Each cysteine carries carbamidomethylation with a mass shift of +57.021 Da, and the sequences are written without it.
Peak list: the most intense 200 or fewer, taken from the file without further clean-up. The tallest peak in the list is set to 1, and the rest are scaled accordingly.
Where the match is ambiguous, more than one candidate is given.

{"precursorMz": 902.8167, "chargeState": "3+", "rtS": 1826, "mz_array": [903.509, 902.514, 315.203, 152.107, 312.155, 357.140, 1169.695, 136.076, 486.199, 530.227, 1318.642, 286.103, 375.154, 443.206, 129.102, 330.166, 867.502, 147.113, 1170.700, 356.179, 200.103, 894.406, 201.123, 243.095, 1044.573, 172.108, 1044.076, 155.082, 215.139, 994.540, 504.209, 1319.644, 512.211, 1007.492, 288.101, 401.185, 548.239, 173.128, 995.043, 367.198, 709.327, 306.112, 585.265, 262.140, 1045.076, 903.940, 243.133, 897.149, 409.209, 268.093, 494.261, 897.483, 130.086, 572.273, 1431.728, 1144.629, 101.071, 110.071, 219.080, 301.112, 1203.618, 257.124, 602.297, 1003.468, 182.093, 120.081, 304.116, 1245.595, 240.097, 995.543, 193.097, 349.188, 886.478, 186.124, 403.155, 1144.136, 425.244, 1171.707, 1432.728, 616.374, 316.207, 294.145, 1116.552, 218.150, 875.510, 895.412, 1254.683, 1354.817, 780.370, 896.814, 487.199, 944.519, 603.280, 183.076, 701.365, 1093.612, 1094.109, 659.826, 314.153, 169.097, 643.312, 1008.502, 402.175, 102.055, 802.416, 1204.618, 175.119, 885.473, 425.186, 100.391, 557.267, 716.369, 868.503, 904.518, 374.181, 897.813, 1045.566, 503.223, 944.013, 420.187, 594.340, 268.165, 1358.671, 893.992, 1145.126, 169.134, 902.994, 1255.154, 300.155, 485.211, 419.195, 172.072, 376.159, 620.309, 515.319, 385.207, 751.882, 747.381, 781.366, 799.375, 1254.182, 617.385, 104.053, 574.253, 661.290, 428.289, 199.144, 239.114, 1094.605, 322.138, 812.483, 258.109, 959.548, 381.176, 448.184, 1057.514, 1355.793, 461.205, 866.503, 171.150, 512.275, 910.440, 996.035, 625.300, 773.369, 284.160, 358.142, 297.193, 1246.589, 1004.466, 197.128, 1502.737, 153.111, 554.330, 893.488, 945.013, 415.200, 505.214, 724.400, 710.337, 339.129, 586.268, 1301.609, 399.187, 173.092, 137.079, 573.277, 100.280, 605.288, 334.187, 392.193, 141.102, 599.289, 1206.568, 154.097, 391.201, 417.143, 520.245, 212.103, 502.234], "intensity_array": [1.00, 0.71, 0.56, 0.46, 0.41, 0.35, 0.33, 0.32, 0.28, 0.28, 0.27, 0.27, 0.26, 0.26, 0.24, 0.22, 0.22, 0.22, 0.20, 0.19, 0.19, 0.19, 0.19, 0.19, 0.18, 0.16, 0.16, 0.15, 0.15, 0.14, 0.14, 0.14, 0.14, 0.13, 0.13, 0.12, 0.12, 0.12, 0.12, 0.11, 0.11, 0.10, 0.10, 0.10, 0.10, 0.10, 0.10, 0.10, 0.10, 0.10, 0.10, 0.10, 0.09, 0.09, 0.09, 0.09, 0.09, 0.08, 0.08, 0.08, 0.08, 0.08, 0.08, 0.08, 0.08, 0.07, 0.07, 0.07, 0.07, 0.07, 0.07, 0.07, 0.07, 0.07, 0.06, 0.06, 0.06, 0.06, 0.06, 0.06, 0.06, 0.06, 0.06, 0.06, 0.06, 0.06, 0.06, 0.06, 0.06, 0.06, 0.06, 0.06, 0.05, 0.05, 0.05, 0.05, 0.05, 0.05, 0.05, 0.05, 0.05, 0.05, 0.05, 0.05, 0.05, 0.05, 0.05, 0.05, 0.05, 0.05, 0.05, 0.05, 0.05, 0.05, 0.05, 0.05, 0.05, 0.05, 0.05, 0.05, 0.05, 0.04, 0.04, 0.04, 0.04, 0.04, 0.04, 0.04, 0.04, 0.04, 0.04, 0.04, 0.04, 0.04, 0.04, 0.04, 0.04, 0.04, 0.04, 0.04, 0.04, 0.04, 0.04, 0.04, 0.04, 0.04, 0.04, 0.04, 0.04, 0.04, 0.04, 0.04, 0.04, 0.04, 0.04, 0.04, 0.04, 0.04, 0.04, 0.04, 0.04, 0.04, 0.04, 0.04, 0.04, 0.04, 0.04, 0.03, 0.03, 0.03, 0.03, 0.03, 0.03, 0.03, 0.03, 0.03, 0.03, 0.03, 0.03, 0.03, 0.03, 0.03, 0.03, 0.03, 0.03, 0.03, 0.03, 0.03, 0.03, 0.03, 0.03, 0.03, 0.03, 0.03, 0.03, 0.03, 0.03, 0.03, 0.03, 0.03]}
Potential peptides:
* QAGYTVVTTSSEQGKPLFK(cr)TSLPAK: 0.98
Mods: crotonylation on K19 | Calculated monoisotopic mass: 2705.4276 Da | Precursor error: +0.2 ppm | Intensity explained: 36% | Bond coverage: 18 of 24 | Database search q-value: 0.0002 | Protein match: Uncharacterized tRNA/rRNA methyltransferase YfiF (yfiF, P0AGJ6) | Species: Escherichia coli
Marked peaks: 147.113 (y1), 218.150 (y2), 315.203 (y3), 428.289 (y4), 515.319 (y5), 616.374 (y6), 812.483 (y7), 959.548 (y8), 1169.695 (y10), 1354.817 (y12), 893.488 (y16^2), 944.013 (y17^2), 994.540 (y18^2), 1044.076 (y19^2), 1093.612 (y20^2), 1144.136 (y21^2), 1254.182 (y23^2), 200.103 (b2), 257.124 (b3), 420.187 (b4), 620.309 (b6), 129.102 (y1-H2O), 130.086 (y1-NH3), 201.123 (y2-NH3), 297.193 (y3-H2O), 182.093 (b2-H2O), 183.076 (b2-NH3), 239.114 (b3-H2O), 240.097 (b3-NH3), 402.175 (b4-H2O), 403.155 (b4-NH3), 503.223 (b5-H2O), 504.209 (b5-NH3), 602.297 (b6-H2O), 603.280 (b6-NH3), 701.365 (b7-H2O), 802.416 (b8-H2O), 1206.568 (b12-H2O), 101.071 (a1), 172.108 (a2), 392.193 (a4), 896.814 (precursor-H2O^3), 286.103 (internal SSE-H2O), 304.116 (internal SSE), 322.138 (internal GYT), 367.198 (internal K(cr)TS-H2O), 385.207 (internal K(cr)TS), 554.330 (internal PLFK(cr)), 102.055 (E immonium), 120.081 (F immonium), 136.076 (Y immonium), 137.079 (Y immonium iso1), 316.207 (y3 iso1), 505.214 (b5-NH3 iso1), 893.992 (y16^2 iso1), 897.149 (precursor-H2O^3 iso1), 897.483 (precursor-H2O^3 iso2), 897.813 (precursor-H2O^3 iso3), 944.519 (y17^2 iso1), 945.013 (y17^2 iso2), 995.043 (y18^2 iso1), 995.543 (y18^2 iso2), 1044.573 (y19^2 iso1), 1045.076 (y19^2 iso2), 1094.109 (y20^2 iso1), 1094.605 (y20^2 iso2), 1144.629 (y21^2 iso1), 1145.126 (y21^2 iso2), 1170.700 (y10 iso1), 1171.707 (y10 iso2), 1254.683 (y23^2 iso1)

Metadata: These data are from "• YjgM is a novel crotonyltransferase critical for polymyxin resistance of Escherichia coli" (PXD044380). Organism of origin: Escherichia coli. The sample: material: whole-cell protein; genotype: wild type; extract: crotonyl-lysine peptide enrichment. Protease for the digest: trypsin. The spectra come from Q Exactive, and fragmentation was by HCD.